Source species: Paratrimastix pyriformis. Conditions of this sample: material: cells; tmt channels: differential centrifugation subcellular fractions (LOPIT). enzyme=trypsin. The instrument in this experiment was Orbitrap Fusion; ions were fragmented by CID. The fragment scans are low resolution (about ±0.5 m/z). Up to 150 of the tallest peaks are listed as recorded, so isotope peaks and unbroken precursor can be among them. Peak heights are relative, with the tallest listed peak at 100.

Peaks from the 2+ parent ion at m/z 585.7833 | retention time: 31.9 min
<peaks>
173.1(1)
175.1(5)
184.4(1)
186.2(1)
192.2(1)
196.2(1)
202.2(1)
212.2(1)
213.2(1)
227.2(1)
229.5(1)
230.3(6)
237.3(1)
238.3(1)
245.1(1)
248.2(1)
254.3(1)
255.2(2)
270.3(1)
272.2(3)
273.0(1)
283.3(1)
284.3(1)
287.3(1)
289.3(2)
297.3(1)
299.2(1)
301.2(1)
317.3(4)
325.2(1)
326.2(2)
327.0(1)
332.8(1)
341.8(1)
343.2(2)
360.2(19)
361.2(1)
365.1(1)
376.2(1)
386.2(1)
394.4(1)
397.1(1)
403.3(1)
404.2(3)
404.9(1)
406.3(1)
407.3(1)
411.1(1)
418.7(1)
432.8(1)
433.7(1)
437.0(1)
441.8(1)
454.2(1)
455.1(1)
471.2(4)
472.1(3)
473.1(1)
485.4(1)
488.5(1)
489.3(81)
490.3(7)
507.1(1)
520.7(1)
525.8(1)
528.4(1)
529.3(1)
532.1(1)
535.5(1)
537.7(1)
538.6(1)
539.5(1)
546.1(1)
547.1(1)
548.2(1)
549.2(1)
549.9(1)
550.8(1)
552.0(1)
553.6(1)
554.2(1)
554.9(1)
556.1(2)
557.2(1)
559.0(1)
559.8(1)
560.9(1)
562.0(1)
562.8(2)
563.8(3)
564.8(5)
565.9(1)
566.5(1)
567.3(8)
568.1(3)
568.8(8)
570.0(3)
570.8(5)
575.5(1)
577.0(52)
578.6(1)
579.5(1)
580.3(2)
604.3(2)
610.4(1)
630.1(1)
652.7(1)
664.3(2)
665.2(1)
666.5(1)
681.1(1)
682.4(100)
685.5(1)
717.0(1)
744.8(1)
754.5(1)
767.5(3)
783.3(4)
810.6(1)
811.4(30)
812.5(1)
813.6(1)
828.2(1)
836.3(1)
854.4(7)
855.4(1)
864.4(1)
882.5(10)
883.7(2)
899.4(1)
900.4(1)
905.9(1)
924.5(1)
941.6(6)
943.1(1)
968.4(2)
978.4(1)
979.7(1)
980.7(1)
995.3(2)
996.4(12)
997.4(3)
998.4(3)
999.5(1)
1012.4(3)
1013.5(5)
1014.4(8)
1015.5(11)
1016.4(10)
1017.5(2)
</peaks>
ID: [+229.1629]-SSYDEANR (high, 99%)
Mods: a TMT 6/10/11-plex tag on the N-terminus | Chemical formula: C45[13C]4H76N13[15N]O19 | Monoisotopic mass: 1169.5516 Da | Precursor error: +0.4 ppm | Explained intensity: 66% | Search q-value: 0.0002 | Protein's organism: Paratrimastix pyriformis | Order not shown by the fragments: none
Fragment matches: y1 (175.1) | y2-NH3 (272.2) | b1 (317.3) | y3-NH3 (343.2) | y3 (360.2) | y3 13C (361.2) | b2 (404.2) | y4 (489.3) | y4 13C (490.3) | b3 (567.3) | prec-H2O²⁺ (577.0) | y5 (604.3) | b4 (682.4) | y6 (767.5) | b5 (811.4) | b5 13C (812.5) | b6 (882.5) | b7 (996.4) | b7 13C (997.4)